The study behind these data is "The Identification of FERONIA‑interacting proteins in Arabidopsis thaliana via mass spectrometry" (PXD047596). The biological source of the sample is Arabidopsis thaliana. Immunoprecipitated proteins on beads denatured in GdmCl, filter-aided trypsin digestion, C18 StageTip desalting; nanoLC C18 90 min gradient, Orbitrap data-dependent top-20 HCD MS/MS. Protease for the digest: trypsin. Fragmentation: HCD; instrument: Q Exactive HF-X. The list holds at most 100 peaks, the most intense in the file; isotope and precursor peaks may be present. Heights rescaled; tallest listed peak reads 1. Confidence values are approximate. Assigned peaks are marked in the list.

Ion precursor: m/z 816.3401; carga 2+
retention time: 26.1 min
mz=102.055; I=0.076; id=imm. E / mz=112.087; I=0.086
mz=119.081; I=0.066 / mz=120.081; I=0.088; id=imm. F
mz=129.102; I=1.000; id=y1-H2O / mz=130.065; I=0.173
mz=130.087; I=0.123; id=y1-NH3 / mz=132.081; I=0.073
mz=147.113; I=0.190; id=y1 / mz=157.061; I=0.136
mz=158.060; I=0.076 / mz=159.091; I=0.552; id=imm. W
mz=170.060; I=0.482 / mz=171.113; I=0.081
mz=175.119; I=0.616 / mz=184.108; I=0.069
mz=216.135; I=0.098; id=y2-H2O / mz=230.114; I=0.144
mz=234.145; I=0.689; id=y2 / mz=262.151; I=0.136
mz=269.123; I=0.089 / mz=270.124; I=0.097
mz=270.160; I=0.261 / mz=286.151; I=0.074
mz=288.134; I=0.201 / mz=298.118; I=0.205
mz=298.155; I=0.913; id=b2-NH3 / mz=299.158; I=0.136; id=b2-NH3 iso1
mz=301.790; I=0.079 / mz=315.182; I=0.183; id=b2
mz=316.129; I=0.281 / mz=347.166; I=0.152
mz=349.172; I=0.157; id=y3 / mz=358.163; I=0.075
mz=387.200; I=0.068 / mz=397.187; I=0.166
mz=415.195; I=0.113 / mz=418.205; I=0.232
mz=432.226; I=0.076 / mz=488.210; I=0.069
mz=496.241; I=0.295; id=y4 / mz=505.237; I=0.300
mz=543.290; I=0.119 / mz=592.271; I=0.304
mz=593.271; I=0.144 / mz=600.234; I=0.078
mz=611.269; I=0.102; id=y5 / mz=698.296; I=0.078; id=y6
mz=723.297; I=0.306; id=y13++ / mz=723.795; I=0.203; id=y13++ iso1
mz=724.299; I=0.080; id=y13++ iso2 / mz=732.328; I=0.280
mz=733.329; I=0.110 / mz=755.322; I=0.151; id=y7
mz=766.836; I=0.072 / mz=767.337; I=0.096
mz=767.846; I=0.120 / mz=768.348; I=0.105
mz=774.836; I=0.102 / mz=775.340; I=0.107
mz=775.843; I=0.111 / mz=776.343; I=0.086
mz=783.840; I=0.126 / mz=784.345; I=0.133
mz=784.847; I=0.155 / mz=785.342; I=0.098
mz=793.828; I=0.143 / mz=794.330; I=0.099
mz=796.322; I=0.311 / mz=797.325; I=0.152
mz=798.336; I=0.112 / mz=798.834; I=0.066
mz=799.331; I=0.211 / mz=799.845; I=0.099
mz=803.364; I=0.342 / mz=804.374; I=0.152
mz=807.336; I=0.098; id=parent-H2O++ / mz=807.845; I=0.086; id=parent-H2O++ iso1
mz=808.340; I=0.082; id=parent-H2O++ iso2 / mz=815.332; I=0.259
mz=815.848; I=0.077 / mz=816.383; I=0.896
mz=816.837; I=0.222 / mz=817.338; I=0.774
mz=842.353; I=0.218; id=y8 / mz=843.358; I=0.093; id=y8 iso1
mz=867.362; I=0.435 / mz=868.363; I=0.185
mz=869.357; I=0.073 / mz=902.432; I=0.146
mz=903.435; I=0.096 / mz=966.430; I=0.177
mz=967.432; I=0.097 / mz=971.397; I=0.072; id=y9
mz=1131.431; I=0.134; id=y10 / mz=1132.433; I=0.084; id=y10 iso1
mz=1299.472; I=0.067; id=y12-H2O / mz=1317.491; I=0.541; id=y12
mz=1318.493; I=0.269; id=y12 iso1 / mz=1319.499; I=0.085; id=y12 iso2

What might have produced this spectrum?
WKGEC[Carbamidomethyl]ESGSDFDSK - 0.90

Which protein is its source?
Subtilisin-like protease SBT1.8 (SBT1.8, Q9ZUF6), residues 156 to 169; number of other genes with the same peptide: 2.